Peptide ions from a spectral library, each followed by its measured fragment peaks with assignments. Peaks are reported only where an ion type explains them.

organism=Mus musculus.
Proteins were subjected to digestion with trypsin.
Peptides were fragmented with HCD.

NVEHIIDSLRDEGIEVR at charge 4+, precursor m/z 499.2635
[158.092 114] [y1-NH3]
[175.119 394] [y1]
[186.123 414] [a2]
[274.187 775] [y2]
[362.182 106] [int. EHI-H2O]
[380.193 116] [int. EHI]
[403.229 814] [y3]
[543.799 142] [y9++]
[551.295 230] [y14+++]
[573.338 142] [y5]
[587.314 699] [y10++]
[635.823 137] [y11-H2O++]
[636.313 101] [y11-NH3++]
[644.827 999] [y11++]
[701.368 814] [y12++]
[757.912 590] [y13++]
[826.435 181] [y14++]
Chance of being right: 99%